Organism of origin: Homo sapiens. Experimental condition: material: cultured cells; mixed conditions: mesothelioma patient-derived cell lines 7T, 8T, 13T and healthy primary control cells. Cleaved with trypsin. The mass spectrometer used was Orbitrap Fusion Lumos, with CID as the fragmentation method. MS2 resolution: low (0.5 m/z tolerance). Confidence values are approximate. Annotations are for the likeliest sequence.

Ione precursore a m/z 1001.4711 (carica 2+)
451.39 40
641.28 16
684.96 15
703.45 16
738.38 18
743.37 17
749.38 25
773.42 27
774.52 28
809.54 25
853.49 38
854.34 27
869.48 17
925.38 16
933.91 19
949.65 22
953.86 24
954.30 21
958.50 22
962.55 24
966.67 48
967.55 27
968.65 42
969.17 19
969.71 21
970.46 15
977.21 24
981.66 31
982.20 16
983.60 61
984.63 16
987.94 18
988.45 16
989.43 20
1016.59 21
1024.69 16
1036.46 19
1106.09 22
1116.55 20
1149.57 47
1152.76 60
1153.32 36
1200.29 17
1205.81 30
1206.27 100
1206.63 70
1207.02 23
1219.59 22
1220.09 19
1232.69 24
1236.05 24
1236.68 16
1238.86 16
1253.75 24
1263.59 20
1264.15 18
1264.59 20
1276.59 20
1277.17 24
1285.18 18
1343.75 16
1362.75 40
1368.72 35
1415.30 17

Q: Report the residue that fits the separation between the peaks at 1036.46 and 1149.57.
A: Difference 113.11, in line with leucine or isoleucine (L/I) (residue mass 113.08).

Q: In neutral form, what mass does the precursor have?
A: A neutral mass of 2000.928 Da follows from (m/z − 1.00728) × 2.

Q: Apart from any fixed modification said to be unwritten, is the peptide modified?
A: Yes: carbamidomethylation on C3 and a TMTpro tag on K15.

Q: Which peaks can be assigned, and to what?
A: y1 +K(tmtpro) (451.39), y4 +DTA (738.38), y5 +D (853.49), y6 +L (966.67), y7 +W (1152.76), y8 +T (1253.75), y9 +D (1368.72), y9²⁺ (684.96), b7 (749.38), b9 +TW (1036.46), b10 +L (1149.57), b11 +D (1264.59), y6 iso1 (967.55)

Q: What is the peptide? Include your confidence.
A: SAC(cam)DTVDTWLDDTAK(tmtpro)
Conf.: 99%

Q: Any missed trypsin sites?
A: No, none.

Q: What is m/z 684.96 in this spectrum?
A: What appears at m/z 684.96 is y9²⁺, namely the last 9 residues (DTWLDDTAK), charge 2+.